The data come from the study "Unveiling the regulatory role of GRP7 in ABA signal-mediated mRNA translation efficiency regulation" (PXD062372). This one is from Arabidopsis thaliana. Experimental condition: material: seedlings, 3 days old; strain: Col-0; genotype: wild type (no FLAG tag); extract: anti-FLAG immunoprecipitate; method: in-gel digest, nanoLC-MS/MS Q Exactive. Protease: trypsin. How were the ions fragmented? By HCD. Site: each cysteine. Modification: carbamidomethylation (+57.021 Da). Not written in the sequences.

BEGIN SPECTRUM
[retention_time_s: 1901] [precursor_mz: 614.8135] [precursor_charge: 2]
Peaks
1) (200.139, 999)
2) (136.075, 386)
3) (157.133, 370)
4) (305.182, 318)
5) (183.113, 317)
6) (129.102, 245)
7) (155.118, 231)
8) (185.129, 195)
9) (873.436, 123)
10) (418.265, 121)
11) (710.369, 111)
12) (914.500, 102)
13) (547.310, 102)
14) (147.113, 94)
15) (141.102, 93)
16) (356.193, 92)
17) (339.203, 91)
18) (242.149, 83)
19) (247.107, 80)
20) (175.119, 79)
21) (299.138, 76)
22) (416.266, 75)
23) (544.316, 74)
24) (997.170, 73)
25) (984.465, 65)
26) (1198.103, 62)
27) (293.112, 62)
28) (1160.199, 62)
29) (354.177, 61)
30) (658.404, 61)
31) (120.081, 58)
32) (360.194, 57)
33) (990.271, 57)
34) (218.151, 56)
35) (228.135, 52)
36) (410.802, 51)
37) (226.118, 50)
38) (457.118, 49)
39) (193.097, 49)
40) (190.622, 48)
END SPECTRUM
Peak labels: y1-H2O = 129.10, Y immonium = 136.08, y1 = 147.11, a2 = 200.14, y2 = 218.15, b2 = 228.14, int. LQ = 242.15, int. YE = 293.11, y3 = 305.18, b3 = 356.19, y4 = 418.27, y5 = 547.31, y6 = 710.37, y7 = 873.44, y8-NH3 = 984.47
Likeliest peptide: NLQYYEISAK
Estimated confidence: confident
Modified residues: none
Chemical formula: C56H85N13O18
Monoisotopic mass: 1227.6136 Da
Measured neutral mass: 1227.612 Da